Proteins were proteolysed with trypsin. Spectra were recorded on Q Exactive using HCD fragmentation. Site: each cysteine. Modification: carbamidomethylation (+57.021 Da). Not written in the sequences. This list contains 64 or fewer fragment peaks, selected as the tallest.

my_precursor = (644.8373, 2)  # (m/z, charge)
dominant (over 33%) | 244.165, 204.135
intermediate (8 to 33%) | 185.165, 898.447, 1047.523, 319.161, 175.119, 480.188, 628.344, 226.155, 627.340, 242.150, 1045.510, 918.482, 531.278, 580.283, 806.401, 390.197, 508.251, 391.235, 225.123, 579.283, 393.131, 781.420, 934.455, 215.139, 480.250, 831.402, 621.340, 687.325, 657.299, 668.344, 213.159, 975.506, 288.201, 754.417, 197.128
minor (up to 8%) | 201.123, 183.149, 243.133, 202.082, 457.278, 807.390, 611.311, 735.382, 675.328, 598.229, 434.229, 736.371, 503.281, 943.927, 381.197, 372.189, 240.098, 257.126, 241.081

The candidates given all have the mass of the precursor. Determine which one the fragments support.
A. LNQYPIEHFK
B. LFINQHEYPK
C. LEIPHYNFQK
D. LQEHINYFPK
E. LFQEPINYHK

It's D: LQEHINYFPK. In terms of matched b and y ions, the counts are 1 for A, 2 for B, 2 for C, 12 for D and 0 for E.

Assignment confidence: 0.99
Ion assignments: 225.12 = b2-NH3; 226.16 = y2-H2O; 242.15 = b2; 244.17 = y2; 391.24 = y3; 508.25 = b4; 579.28 = y9-H2O²⁺; 621.34 = b5; 668.34 = y5; 735.38 = b6; 781.42 = y6; 898.45 = b7; 918.48 = y7; 1045.51 = b8; 1047.52 = y8